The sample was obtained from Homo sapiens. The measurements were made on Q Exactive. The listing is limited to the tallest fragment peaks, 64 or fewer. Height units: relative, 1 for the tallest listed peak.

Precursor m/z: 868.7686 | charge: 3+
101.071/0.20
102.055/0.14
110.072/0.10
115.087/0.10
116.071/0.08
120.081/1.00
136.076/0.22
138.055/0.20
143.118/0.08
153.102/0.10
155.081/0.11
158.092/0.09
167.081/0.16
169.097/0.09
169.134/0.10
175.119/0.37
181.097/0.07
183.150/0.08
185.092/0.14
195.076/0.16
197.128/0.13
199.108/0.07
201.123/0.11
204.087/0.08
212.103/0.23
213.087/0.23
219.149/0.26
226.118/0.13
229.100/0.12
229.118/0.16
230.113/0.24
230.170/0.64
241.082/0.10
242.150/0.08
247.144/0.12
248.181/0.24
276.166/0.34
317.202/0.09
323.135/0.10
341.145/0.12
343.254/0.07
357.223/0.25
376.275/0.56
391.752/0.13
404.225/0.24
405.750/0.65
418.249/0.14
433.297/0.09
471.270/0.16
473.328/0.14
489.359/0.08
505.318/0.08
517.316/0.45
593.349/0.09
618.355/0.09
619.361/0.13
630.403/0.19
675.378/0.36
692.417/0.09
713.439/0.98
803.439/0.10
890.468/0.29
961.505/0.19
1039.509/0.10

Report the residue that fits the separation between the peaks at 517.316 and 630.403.
They sit 113.087 apart, and that matches leucine or isoleucine (L/I) (residue mass 113.084).

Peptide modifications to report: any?
Yes, the peptide bears a TMT 6/10/11-plex tag on the N-terminus and phosphorylation on T5.

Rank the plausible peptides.
[+229.1629]-STVLT[+79.9663]PMFVETQASQGTLQTR
Estimated confidence: very strong, 99%
Close rivals: nothing close

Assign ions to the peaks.
101.071 immonium Q; 102.055 immonium E; 120.081 immonium F; 158.092 y1-NH3; 175.119 y1; 230.170 intact tag; 276.166 y2; 317.202 b1; 404.225 y3; 418.249 b2; 517.316 b3; 618.355 y5; 630.403 b4; 675.378 y6; 713.439 b5-H3PO4; 803.439 y7; 890.468 y8; 961.505 y9; 1039.509 b7

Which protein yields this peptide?
DNA-dependent protein kinase catalytic subunit (PRKDC, P78527), residues 2599 to 2619.

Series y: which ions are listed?
y1, y2, y3, y5, y6, y7, y8 and y9.

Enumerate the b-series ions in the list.
b1, b2, b3, b4 and b7.

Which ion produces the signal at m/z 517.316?
Peak at m/z 517.316, assigned b3: the first 3 residues (STV), charge 1+.